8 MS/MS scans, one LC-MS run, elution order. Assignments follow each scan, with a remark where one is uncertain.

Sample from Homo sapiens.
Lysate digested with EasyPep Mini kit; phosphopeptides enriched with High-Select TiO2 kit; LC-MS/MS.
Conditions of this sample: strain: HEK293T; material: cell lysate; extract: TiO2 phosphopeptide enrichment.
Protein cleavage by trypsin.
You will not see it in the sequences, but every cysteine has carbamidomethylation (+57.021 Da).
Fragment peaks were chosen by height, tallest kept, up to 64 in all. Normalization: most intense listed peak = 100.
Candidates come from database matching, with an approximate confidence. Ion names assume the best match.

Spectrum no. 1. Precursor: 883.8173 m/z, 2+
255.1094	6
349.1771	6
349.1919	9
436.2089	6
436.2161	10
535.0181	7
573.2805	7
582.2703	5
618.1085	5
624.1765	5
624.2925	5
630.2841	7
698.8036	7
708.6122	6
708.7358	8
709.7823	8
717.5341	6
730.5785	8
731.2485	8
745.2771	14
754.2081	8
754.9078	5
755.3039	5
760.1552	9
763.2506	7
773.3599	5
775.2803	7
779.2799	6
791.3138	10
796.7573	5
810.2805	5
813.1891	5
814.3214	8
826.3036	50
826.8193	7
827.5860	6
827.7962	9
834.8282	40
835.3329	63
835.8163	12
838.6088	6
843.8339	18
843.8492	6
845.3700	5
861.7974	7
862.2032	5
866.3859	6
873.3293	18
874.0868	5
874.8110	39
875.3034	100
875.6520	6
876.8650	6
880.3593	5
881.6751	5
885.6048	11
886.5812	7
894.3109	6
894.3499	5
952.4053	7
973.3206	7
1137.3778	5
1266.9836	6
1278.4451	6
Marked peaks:
* 349.1771 = y3 +SSR
* 436.2161 = y4 +S
* 573.2805 = y5 +H
* 630.2841 = y6 +G
* 873.3293 = y7 +Y(+79.97)
* 826.3036 = y12^2+
* 779.2799 = b5
* 894.3109 = b6 +D
* 796.7573 = b12^2+
* 834.8282 = precursor-H3PO4^2+
* 874.8110 = precursor-H2O^2+
* 875.3034 = precursor-NH3^2+
* 835.3329 = precursor-H3PO4^2+ iso1
Peptide candidates: {"DYTY(+79.97)RDY(+79.97)GHSSSR": "tentative", "DY(+79.97)TYRDY(+79.97)GHSSSR": "tentative"}
Neutral mass: 1765.620 Da

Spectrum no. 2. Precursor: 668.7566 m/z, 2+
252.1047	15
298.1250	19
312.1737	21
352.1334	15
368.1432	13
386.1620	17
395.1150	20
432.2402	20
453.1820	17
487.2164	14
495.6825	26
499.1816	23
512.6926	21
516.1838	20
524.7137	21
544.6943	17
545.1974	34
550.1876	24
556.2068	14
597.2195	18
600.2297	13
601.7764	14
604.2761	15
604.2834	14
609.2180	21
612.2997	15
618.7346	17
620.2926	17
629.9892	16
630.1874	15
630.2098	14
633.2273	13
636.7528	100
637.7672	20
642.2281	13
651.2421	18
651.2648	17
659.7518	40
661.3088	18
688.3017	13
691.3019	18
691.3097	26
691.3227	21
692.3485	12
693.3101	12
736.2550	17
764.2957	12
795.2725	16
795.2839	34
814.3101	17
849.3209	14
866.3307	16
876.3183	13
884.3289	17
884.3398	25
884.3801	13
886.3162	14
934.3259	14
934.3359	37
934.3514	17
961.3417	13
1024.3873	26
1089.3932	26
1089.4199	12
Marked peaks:
* 312.1737 = y2 +HR
* 884.3289 = y6
* 516.1838 = y7^2+ +M(+15.99)
* 544.6943 = y8^2+ +G
* 453.1820 = b4
* 795.2839 = y5-H2O
* 866.3307 = y6-H2O
* 1024.3873 = y8-CH4SO
* 512.6926 = y8-CH4SO^2+
* 609.2180 = y9-H2O^2+
* 764.2957 = b7-H2O
* 636.7528 = precursor-CH4SO^2+
* 659.7518 = precursor-H2O^2+
Peptide candidates: {"TFGM(+15.99)AEEY(+79.97)HR": "fairly confident"}
Neutral mass: 1335.499 Da
Order not fixed by the main ion series: T1-F2, A5-Y8, H9-R10

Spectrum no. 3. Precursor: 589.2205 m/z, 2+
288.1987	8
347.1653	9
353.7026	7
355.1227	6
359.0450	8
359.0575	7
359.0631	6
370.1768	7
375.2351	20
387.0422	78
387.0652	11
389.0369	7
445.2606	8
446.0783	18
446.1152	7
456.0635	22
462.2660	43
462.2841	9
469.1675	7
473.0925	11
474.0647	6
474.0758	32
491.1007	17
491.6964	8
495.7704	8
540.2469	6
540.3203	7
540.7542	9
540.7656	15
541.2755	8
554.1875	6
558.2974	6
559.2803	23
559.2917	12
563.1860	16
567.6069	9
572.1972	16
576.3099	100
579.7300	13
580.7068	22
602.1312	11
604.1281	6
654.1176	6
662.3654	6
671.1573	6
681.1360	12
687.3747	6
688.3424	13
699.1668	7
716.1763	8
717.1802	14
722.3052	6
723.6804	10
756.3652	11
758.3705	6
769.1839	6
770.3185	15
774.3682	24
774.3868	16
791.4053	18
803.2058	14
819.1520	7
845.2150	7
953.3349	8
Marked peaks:
* 288.1987 = y2 +LR
* 375.2351 = y3 +S
* 462.2660 = y4 +S
* 716.1763 = b5
* 803.2058 = b6 +S
* 580.7068 = precursor-NH3^2+
Peptide candidates: {"AYS(+79.97)FS(+79.97)SSLR": "tentative", "AY(+79.97)S(+79.97)FSSSLR": "doubtful", "AY(+79.97)SFS(+79.97)SSLR": "doubtful"}
Neutral mass: 1176.426 Da

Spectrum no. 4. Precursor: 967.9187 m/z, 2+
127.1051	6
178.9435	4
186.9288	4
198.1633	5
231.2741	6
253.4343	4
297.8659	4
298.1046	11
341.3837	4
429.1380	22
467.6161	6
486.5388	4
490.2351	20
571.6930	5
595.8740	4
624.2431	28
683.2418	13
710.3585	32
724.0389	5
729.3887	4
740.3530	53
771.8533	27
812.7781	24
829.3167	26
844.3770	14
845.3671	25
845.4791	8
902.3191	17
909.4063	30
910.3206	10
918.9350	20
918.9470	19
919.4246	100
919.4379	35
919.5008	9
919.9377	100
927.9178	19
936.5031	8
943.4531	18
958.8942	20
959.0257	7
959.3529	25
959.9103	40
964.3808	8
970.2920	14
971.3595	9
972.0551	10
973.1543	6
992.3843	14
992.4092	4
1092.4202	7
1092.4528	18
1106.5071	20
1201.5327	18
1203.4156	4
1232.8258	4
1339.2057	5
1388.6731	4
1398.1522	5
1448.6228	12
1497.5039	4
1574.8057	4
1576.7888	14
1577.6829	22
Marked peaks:
* 429.1380 = y3 +S(+79.97)DK
* 844.3770 = y7
* 943.4531 = y8 +V
* 1106.5071 = y9 +Y
* 829.3167 = b7
* 992.3843 = b8 +Y
* 845.4791 = y8-H3PO4
* 683.2418 = b6-NH3
* 964.3808 = a8
* 918.9350 = precursor-H3PO4^2+
* 958.8942 = precursor-H2O^2+
* 919.4379 = precursor-H3PO4^2+ iso1
Peptide candidates: {"TEQPDEEYVSSKLS(+79.97)DK": "fairly confident"}
Neutral mass: 1933.823 Da
Order not fixed by the main ion series: T1-E7, S10-L13, S14-K16

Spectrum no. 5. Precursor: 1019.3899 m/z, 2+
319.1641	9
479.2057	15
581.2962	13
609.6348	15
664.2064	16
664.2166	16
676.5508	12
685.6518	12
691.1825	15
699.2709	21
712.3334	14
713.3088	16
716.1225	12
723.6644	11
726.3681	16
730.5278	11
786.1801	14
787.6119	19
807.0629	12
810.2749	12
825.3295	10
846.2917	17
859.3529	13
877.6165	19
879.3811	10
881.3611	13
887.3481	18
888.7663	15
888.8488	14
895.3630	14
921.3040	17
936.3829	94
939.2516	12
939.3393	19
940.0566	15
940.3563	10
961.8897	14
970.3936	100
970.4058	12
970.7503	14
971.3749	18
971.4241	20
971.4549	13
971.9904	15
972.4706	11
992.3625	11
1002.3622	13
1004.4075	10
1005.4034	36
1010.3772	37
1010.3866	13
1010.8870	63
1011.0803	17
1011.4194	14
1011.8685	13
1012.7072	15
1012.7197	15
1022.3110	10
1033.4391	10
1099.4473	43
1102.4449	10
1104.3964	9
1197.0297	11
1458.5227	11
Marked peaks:
* 479.2057 = y4
* 936.3829 = y9
* 1099.4473 = y10 +Y
* 887.3481 = y16^2+
* 810.2749 = b7
* 939.3393 = b8 +E
* 1458.5227 = b13
* 664.2166 = b6-H2O
* 921.3040 = b8-H2O
* 1004.4075 = b9-H3PO4
* 970.3936 = precursor-H3PO4^2+
* 1010.3772 = precursor-H2O^2+
* 1010.8870 = precursor-NH3^2+
Peptide candidates: {"S(+79.97)PGSSWQEYGPSDTCGSR": "leaning", "SPGSS(+79.97)WQEYGPSDTCGSR": "doubtful", "SPGS(+79.97)SWQEYGPSDTCGSR": "doubtful"}
Neutral mass: 2036.765 Da

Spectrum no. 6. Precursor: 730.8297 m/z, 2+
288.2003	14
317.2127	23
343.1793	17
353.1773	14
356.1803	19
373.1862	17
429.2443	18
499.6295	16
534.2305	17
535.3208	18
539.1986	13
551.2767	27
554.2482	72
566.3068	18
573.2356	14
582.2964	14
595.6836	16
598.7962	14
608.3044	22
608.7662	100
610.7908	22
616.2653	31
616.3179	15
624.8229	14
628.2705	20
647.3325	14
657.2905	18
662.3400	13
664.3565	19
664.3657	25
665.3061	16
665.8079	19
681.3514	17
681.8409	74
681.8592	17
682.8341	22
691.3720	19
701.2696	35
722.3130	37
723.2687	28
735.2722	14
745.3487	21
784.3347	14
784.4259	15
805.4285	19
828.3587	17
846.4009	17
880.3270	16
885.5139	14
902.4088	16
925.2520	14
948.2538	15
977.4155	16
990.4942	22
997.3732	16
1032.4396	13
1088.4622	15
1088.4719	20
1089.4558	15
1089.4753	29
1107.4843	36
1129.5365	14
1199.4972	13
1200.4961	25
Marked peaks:
* 317.2127 = y3 +VAK
* 535.3208 = y5 +AF
* 664.3657 = y6 +E
* 902.4088 = y8 +S(+79.97)A
* 1088.4622 = y10 +GE
* 608.7662 = y11^2+ +Q
* 665.3061 = y12^2+ +L
* 373.1862 = b3 +MLQ
* 997.3732 = b9
* 647.3325 = y6-NH3
* 990.4942 = y10-H3PO4
* 1199.4972 = y11-NH3
* 616.3179 = y12-H3PO4^2+
* 628.2705 = b6-H3PO4
* 828.3587 = b8-H3PO4
* 681.8409 = precursor-H3PO4^2+
* 722.3130 = precursor-NH3^2+
* 665.8079 = y12^2+ iso1
* 1089.4558 = y10 iso1
Peptide candidates: {"MLQGES(+79.97)AEAFVAK": "confident"}
Neutral mass: 1459.645 Da
Order not fixed by the main ion series: G4-E5, S6-A7, V11-K13

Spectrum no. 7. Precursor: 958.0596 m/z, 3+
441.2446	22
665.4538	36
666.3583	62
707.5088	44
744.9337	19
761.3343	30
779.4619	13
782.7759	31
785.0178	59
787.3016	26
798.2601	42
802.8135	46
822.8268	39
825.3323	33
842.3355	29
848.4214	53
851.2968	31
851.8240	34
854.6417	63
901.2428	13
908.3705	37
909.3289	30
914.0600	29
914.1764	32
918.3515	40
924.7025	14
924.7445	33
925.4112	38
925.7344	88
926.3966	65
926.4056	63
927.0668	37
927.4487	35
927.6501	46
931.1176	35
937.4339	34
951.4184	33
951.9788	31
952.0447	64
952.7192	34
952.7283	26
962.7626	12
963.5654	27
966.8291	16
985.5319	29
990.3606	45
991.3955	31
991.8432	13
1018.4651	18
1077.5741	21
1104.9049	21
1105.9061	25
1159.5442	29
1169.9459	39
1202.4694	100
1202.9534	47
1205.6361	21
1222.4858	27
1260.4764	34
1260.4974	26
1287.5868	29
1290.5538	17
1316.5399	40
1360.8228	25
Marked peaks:
* 782.7759 = y12^2+
* 851.2968 = y13^2+ +H
* 990.3606 = y15^2+ +YD
* 1202.4694 = y19^2+
* 848.4214 = b16^2+
* 925.4112 = precursor-H3PO4^3+
* 952.0447 = precursor-H2O^3+
Peptide candidates: {"GPSLNPVLDYDHGSRSQESGY(+79.97)Y(+79.97)DR": "doubtful", "GPSLNPVLDYDHGSRSQES(+79.97)GY(+79.97)YDR": "doubtful", "GPSLNPVLDYDHGSRSQES(+79.97)GYY(+79.97)DR": "doubtful"}
Neutral mass: 2871.157 Da

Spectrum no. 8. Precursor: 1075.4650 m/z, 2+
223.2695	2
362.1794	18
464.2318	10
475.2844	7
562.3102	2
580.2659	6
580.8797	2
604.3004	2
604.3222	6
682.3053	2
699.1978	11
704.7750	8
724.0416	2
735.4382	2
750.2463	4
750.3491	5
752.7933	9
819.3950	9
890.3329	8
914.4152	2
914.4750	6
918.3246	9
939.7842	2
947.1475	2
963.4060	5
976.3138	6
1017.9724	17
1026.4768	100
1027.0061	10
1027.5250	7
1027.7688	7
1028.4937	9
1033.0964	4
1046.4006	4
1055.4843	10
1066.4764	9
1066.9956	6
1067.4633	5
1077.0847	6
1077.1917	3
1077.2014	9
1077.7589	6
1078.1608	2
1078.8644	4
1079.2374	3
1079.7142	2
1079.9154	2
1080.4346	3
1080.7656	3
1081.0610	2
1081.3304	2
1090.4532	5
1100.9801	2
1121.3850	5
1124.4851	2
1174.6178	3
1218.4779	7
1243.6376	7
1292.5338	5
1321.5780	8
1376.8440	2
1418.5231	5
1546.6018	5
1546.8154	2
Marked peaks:
* 464.2318 = y4
* 976.3138 = y8
* 1418.5231 = y12
* 1546.6018 = y14 +GA
* 963.4060 = y17^2+ +HLE
* 362.1794 = b3 +(-17.03)-QLH
* 604.3004 = b5 +LE
* 819.3950 = b8 +GAS
* 1174.6178 = b11 +LEL
* 914.4152 = y17-H3PO4^2+
* 914.4750 = b9-H2O
* 1243.6376 = b12-H3PO4
* 1026.4768 = precursor-H3PO4^2+
* 1066.4764 = precursor-H2O^2+
Peptide candidates: {"(-17.03)-QLHLEGASLELS(+79.97)DDDTESK": "fairly confident"}
Neutral mass: 2148.915 Da
Order not fixed by the main ion series: Q1-L2, L4-E5, G6-A7, L9-L11, S12-D15, T16-K19